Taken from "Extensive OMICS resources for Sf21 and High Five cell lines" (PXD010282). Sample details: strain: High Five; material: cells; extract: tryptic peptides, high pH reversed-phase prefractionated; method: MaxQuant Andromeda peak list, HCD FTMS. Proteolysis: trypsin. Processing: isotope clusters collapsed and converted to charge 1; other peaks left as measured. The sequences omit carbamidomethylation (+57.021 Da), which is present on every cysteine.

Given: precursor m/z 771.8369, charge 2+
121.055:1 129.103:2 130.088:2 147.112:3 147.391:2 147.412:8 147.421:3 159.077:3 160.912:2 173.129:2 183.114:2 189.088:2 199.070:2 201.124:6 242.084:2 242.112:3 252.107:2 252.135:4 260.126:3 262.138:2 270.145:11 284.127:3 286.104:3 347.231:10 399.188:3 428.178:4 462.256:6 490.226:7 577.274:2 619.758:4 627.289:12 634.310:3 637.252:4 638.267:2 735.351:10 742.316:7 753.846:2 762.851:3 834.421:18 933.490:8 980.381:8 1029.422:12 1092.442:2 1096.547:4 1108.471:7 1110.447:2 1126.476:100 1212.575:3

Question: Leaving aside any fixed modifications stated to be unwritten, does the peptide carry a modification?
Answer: No.

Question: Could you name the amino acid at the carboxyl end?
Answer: It is lysine (K).

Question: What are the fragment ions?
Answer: 147.112 (y1), 262.138 (y2), 490.226 (y4), 627.289 (y5), 742.316 (y6), 1029.422 (y9), 1126.476 (y10), 201.124 (b2), 129.103 (y1-H2O), 130.088 (y1-NH3), 1108.471 (y10-H2O), 619.758 (y11-NH3^2+), 183.114 (b2-H2O), 270.145 (b3-H2O), 399.188 (b4-H2O), 173.129 (a2), 252.107 (int HN), 284.127 (int EPG)

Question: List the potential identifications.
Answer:
  LSSEPGETDHNNDK | very high, 99%

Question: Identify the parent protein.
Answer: SUMO-activating enzyme subunit (LOC118272617, A0A2H1V9X0, Spodoptera frugiperda), residues 484 to 497; number of other genes with the same peptide: 1.